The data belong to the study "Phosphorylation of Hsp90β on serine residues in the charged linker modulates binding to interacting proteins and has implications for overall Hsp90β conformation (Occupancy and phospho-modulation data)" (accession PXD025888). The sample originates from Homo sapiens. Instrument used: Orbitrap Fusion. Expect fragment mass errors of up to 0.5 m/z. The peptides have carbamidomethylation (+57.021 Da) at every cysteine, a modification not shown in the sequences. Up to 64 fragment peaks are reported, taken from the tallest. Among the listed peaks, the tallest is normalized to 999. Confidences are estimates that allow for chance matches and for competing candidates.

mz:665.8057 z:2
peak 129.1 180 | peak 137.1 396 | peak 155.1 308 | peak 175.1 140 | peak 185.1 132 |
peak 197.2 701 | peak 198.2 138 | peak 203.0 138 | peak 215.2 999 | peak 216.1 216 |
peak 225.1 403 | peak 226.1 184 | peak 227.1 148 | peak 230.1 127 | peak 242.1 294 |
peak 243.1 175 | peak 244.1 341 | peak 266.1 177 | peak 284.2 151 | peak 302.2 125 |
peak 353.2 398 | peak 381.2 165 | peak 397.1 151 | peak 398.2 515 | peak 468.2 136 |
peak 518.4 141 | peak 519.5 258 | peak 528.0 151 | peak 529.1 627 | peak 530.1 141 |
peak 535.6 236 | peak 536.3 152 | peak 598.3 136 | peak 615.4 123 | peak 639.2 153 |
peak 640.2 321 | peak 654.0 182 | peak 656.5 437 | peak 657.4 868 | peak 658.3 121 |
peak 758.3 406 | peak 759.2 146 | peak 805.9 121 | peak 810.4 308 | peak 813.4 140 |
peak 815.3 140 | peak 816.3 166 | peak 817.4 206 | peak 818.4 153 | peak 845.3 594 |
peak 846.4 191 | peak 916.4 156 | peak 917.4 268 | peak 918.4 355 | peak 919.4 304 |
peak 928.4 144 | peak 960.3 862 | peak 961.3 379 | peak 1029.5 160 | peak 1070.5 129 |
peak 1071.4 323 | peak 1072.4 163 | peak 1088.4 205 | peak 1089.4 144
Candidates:
1) ELQDSTQMNEK[Label:13C(6)15N(2)], confident
Calculated monoisotopic mass: 1329.5962 Da
Intensity explained: 48%
Order taken from the database: E1-L2, T6-Q7
Ion assignments: a2 at 215.2; y8 at 960.3; y4 at 529.1; y7 at 845.3; y3 at 398.2; precursor-H2O++ at 656.5; y6 at 758.3; b2-H2O at 225.1; b3-H2O at 353.2; y1-H2O at 137.1; y8 13C at 961.3; y1 at 155.1; y9 at 1088.4; y7 13C at 846.4; y2-H2O at 266.1; b2 at 243.1; y3-NH3 at 381.2; b8-NH3 at 916.4; y2 at 284.2; y6 13C at 759.2; y9 13C at 1089.4; y4 13C at 530.1; b4-H2O at 468.2; y9-H2O at 1070.5